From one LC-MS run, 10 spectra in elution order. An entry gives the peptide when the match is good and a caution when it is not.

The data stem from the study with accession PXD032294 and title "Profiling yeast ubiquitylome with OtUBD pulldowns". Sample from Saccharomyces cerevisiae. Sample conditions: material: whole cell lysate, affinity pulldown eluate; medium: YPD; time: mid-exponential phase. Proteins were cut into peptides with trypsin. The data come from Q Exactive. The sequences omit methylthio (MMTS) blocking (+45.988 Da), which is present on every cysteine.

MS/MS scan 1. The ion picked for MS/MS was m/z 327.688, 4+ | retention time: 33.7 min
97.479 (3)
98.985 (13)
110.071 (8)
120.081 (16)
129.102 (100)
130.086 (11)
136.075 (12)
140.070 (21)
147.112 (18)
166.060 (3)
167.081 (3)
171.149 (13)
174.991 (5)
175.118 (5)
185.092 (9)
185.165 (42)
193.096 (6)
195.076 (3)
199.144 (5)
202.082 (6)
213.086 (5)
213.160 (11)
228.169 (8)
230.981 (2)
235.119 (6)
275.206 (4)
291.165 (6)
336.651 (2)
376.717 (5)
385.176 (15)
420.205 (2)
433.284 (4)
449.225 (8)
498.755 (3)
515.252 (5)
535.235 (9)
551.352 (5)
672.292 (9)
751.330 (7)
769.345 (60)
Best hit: VVIVKPHDEGSK
Confidence: confident, 99%
Theoretical neutral mass: 1306.7245 Da
Explained intensity: 58%
Backbone bonds with an ion: 9 of 11
Marked peaks:
97.479 (3) <?>
98.985 (13) <?>
110.071 (8) <H immonium>
120.081 (16) <?>
129.102 (100) <y1-H2O>
130.086 (11) <y1-NH3>
136.075 (12) <?>
140.070 (21) <?>
147.112 (18) <y1>
166.060 (3) <?>
167.081 (3) <?>
171.149 (13) <a2>
174.991 (5) <?>
175.118 (5) <?>
185.092 (9) <?>
185.165 (42) <?>
193.096 (6) <?>
195.076 (3) <?>
199.144 (5) <b2>
202.082 (6) <?>
213.086 (5) <?>
213.160 (11) <?>
228.169 (8) <?>
230.981 (2) <?>
235.119 (6) <?>
275.206 (4) <?>
291.165 (6) <y3>
336.651 (2) <y6++>
376.717 (5) <?>
385.176 (15) <y7++>
420.205 (2) <y4>
433.284 (4) <?>
449.225 (8) <y8++>
498.755 (3) <y9++>
515.252 (5) <?>
535.235 (9) <y5>
551.352 (5) <?>
672.292 (9) <y6>
751.330 (7) <y7-H2O>
769.345 (60) <y7>

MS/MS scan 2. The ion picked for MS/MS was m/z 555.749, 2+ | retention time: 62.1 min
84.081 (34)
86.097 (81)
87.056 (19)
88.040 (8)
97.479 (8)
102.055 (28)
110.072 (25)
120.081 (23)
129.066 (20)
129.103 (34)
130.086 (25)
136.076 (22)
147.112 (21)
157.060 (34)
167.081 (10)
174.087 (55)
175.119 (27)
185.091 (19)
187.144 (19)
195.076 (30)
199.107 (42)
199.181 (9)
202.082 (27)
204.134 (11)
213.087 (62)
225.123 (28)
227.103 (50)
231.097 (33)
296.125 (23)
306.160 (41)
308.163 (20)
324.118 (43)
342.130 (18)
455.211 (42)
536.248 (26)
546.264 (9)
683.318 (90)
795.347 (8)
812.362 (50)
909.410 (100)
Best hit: NSPEFTEMR
Confidence: confident, 99%
Theoretical neutral mass: 1109.4812 Da
Explained intensity: 41%
Backbone bonds with an ion: 6 of 8
Marked peaks:
84.081 (34) <?>
86.097 (81) <?>
87.056 (19) <a1>
88.040 (8) <?>
97.479 (8) <?>
102.055 (28) <E immonium>
110.072 (25) <?>
120.081 (23) <F immonium>
129.066 (20) <?>
129.103 (34) <?>
130.086 (25) <?>
136.076 (22) <?>
147.112 (21) <?>
157.060 (34) <?>
167.081 (10) <?>
174.087 (55) <a2>
175.119 (27) <y1>
185.091 (19) <?>
187.144 (19) <?>
195.076 (30) <?>
199.107 (42) <?>
199.181 (9) <?>
202.082 (27) <b2>
204.134 (11) <?>
213.087 (62) <?>
225.123 (28) <?>
227.103 (50) <?>
231.097 (33) <?>
296.125 (23) <?>
306.160 (41) <y2>
308.163 (20) <?>
324.118 (43) <?>
342.130 (18) <?>
455.211 (42) <y7++>
536.248 (26) <y4>
546.264 (9) <?>
683.318 (90) <y5>
795.347 (8) <?>
812.362 (50) <y6>
909.410 (100) <y7>

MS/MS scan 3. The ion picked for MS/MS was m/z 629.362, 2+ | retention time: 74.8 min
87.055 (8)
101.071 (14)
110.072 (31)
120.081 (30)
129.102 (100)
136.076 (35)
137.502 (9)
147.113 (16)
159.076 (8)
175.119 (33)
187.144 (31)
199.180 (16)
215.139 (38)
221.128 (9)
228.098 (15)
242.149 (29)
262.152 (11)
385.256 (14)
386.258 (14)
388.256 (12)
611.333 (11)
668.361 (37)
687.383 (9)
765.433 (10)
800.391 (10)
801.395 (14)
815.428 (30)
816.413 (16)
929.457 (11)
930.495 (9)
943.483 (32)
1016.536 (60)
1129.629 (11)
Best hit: KISLEGDQLVR
Confidence: confident, 99%
Theoretical neutral mass: 1256.7089 Da
Explained intensity: 21%
Backbone bonds with an ion: 5 of 10
Marked peaks:
87.055 (8) <?>
101.071 (14) <Q immonium>
110.072 (31) <?>
120.081 (30) <?>
129.102 (100) <?>
136.076 (35) <?>
137.502 (9) <?>
147.113 (16) <?>
159.076 (8) <?>
175.119 (33) <y1>
187.144 (31) <?>
199.180 (16) <?>
215.139 (38) <?>
221.128 (9) <?>
228.098 (15) <?>
242.149 (29) <?>
262.152 (11) <?>
385.256 (14) <?>
386.258 (14) <?>
388.256 (12) <?>
611.333 (11) <b6-NH3>
668.361 (37) <?>
687.383 (9) <y6>
765.433 (10) <?>
800.391 (10) <?>
801.395 (14) <?>
815.428 (30) <?>
816.413 (16) <y7>
929.457 (11) <?>
930.495 (9) <?>
943.483 (32) <?>
1016.536 (60) <y9>
1129.629 (11) <y10>

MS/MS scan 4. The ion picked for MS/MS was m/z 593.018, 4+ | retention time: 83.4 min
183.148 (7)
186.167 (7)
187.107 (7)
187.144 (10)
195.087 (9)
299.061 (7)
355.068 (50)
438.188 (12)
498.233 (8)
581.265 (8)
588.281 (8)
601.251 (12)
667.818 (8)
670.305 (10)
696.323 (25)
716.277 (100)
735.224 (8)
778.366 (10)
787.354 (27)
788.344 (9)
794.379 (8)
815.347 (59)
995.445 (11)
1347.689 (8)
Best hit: HGWGYDVYGPIEHTSHNM(+15.99)PR
Confidence: fairly confident, 90%
Theoretical neutral mass: 2368.0443 Da
Explained intensity: 64%
Backbone bonds with an ion: 9 of 19
Marked peaks:
183.148 (7) <?>
186.167 (7) <?>
187.107 (7) <?>
187.144 (10) <?>
195.087 (9) <b2>
299.061 (7) <?>
355.068 (50) <?>
438.188 (12) <b4>
498.233 (8) <?>
581.265 (8) <?>
588.281 (8) <?>
601.251 (12) <b5>
667.818 (8) <y11++>
670.305 (10) <y5>
696.323 (25) <y12++>
716.277 (100) <b6>
735.224 (8) <?>
778.366 (10) <?>
787.354 (27) <a7>
788.344 (9) <?>
794.379 (8) <?>
815.347 (59) <b7>
995.445 (11) <y8>
1347.689 (8) <?>

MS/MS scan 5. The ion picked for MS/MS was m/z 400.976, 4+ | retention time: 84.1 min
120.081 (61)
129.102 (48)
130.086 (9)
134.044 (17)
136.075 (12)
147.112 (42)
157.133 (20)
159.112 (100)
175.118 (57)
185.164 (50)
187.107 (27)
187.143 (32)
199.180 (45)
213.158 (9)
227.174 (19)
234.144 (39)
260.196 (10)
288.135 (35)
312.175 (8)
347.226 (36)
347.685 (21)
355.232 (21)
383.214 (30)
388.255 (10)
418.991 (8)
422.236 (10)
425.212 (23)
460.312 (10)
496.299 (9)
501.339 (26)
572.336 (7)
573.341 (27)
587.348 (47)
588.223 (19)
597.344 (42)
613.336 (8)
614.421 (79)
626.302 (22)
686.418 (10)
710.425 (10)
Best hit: KEFQGSTILTIAHR
Confidence: fairly confident, 90%
Theoretical neutral mass: 1599.8733 Da
Explained intensity: 19%
Backbone bonds with an ion: 6 of 13
Marked peaks:
120.081 (61) <F immonium>
129.102 (48) <?>
130.086 (9) <?>
134.044 (17) <?>
136.075 (12) <?>
147.112 (42) <?>
157.133 (20) <?>
159.112 (100) <?>
175.118 (57) <y1>
185.164 (50) <?>
187.107 (27) <?>
187.143 (32) <?>
199.180 (45) <?>
213.158 (9) <?>
227.174 (19) <?>
234.144 (39) <?>
260.196 (10) <?>
288.135 (35) <?>
312.175 (8) <y2>
347.226 (36) <?>
347.685 (21) <?>
355.232 (21) <?>
383.214 (30) <y3>
388.255 (10) <?>
418.991 (8) <?>
422.236 (10) <?>
425.212 (23) <?>
460.312 (10) <?>
496.299 (9) <y4>
501.339 (26) <?>
572.336 (7) <?>
573.341 (27) <?>
587.348 (47) <?>
588.223 (19) <?>
597.344 (42) <y5>
613.336 (8) <?>
614.421 (79) <?>
626.302 (22) <?>
686.418 (10) <?>
710.425 (10) <y6>

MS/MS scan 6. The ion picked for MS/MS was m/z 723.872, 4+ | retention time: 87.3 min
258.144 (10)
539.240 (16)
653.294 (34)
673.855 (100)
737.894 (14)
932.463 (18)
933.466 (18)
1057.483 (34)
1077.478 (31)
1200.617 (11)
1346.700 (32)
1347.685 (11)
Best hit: NDHRNPDLDIDLKPSTQIRPYQEK
Confidence: tentative, 60%
Other possibilities: anything else [tentative, 40%]
Marked peaks:
258.144 (10) <y2-H2O>
539.240 (16) <b9++>
653.294 (34) <b11++>
673.855 (100) <y11++>
737.894 (14) <y12++>
932.463 (18) <?>
933.466 (18) <?>
1057.483 (34) <?>
1077.478 (31) <b9>
1200.617 (11) <?>
1346.700 (32) <y11>
1347.685 (11) <?>

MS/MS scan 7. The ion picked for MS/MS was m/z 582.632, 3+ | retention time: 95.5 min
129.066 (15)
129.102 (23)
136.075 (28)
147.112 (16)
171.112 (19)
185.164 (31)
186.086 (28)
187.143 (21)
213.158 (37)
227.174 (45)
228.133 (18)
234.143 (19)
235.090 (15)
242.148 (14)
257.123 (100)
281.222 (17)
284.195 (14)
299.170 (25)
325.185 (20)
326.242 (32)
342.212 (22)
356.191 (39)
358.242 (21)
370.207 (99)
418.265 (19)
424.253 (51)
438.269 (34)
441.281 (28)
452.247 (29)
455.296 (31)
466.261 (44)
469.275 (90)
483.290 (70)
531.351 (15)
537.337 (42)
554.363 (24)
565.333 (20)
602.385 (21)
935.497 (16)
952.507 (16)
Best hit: LPSDGSVEETEAIAISK
Confidence: fairly confident, 90%
Theoretical neutral mass: 1744.8731 Da
Explained intensity: 9%
Backbone bonds with an ion: 5 of 16
Marked peaks:
129.066 (15) <?>
129.102 (23) <y1-H2O>
136.075 (28) <?>
147.112 (16) <y1>
171.112 (19) <?>
185.164 (31) <?>
186.086 (28) <?>
187.143 (21) <?>
213.158 (37) <?>
227.174 (45) <?>
228.133 (18) <?>
234.143 (19) <y2>
235.090 (15) <?>
242.148 (14) <?>
257.123 (100) <?>
281.222 (17) <?>
284.195 (14) <?>
299.170 (25) <?>
325.185 (20) <?>
326.242 (32) <?>
342.212 (22) <?>
356.191 (39) <?>
358.242 (21) <?>
370.207 (99) <?>
418.265 (19) <y4>
424.253 (51) <?>
438.269 (34) <?>
441.281 (28) <?>
452.247 (29) <?>
455.296 (31) <?>
466.261 (44) <?>
469.275 (90) <?>
483.290 (70) <?>
531.351 (15) <y5>
537.337 (42) <?>
554.363 (24) <?>
565.333 (20) <?>
602.385 (21) <y6>
935.497 (16) <?>
952.507 (16) <?>

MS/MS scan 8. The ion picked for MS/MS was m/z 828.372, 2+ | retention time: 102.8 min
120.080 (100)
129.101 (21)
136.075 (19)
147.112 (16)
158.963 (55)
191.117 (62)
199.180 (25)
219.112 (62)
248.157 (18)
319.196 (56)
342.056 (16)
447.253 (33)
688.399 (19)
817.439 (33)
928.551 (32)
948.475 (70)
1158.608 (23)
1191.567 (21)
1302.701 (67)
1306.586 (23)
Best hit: FAMDNEMEQLQATK
Confidence: confident, 99%
Theoretical neutral mass: 1654.7331 Da
Explained intensity: 69%
Backbone bonds with an ion: 10 of 13
Marked peaks:
120.080 (100) <F immonium>
129.101 (21) <y1-H2O>
136.075 (19) <?>
147.112 (16) <y1>
158.963 (55) <?>
191.117 (62) <a2>
199.180 (25) <?>
219.112 (62) <b2>
248.157 (18) <y2>
319.196 (56) <y3>
342.056 (16) <?>
447.253 (33) <y4>
688.399 (19) <y6>
817.439 (33) <y7>
928.551 (32) <?>
948.475 (70) <y8>
1158.608 (23) <?>
1191.567 (21) <y10>
1302.701 (67) <?>
1306.586 (23) <y11>

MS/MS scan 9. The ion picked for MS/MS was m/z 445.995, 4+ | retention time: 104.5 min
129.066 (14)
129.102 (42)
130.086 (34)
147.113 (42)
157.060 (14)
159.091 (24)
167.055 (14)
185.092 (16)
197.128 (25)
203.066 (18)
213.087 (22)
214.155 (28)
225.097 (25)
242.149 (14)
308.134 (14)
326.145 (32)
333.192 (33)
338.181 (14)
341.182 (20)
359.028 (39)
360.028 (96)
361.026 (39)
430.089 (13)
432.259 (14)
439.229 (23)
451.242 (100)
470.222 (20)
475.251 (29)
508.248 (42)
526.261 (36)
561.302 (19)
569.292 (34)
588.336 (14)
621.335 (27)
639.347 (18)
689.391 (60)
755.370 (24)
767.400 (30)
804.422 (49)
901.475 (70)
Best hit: TSHLSLQIPDKEVWK
Confidence: confident, 99%
Theoretical neutral mass: 1779.9519 Da
Explained intensity: 75%
Backbone bonds with an ion: 12 of 14
Marked peaks:
129.066 (14) <?>
129.102 (42) <y1-H2O>
130.086 (34) <y1-NH3>
147.113 (42) <y1>
157.060 (14) <?>
159.091 (24) <W immonium>
167.055 (14) <?>
185.092 (16) <internal-PD-CO>
197.128 (25) <?>
203.066 (18) <?>
213.087 (22) <internal-PD>
214.155 (28) <internal-LQ-CO>
225.097 (25) <internal-SH>
242.149 (14) <internal-LQ>
308.134 (14) <b3-H2O>
326.145 (32) <b3>
333.192 (33) <y2>
338.181 (14) <internal-SHL>
341.182 (20) <internal-PDK>
359.028 (39) <?>
360.028 (96) <?>
361.026 (39) <?>
430.089 (13) <?>
432.259 (14) <y3>
439.229 (23) <b4>
451.242 (100) <y7++>
470.222 (20) <internal-PDKE>
475.251 (29) <?>
508.248 (42) <b5-H2O>
526.261 (36) <b5>
561.302 (19) <y4>
569.292 (34) <internal-PDKEV>
588.336 (14) <?>
621.335 (27) <b6-H2O>
639.347 (18) <b6>
689.391 (60) <y5>
755.370 (24) <internal-PDKEVW>
767.400 (30) <b7>
804.422 (49) <y6>
901.475 (70) <y7>

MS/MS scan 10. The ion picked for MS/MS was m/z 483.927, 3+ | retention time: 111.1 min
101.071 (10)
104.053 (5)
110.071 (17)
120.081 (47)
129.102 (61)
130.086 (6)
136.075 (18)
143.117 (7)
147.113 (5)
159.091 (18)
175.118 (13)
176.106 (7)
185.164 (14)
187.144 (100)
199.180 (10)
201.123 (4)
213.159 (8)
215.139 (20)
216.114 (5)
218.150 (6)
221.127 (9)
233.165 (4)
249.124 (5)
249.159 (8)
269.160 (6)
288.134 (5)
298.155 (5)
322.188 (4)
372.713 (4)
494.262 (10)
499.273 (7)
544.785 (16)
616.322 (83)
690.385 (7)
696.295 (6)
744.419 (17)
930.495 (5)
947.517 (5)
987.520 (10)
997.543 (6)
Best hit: TLFTGWKPNMVR
Confidence: confident, 99%
Theoretical neutral mass: 1448.7598 Da
Explained intensity: 60%
Backbone bonds with an ion: 7 of 11
Marked peaks:
101.071 (10) <?>
104.053 (5) <M immonium>
110.071 (17) <?>
120.081 (47) <F immonium>
129.102 (61) <?>
130.086 (6) <?>
136.075 (18) <?>
143.117 (7) <?>
147.113 (5) <?>
159.091 (18) <W immonium>
175.118 (13) <y1>
176.106 (7) <?>
185.164 (14) <?>
187.144 (100) <a2>
199.180 (10) <?>
201.123 (4) <?>
213.159 (8) <?>
215.139 (20) <b2>
216.114 (5) <?>
218.150 (6) <?>
221.127 (9) <internal-FT-CO>
233.165 (4) <?>
249.124 (5) <internal-FT>
249.159 (8) <?>
269.160 (6) <?>
288.134 (5) <?>
298.155 (5) <?>
322.188 (4) <?>
372.713 (4) <y6++>
494.262 (10) <y8++>
499.273 (7) <?>
544.785 (16) <y9++>
616.322 (83) <y5>
690.385 (7) <?>
696.295 (6) <?>
744.419 (17) <y6>
930.495 (5) <y7>
947.517 (5) <?>
987.520 (10) <y8>
997.543 (6) <?>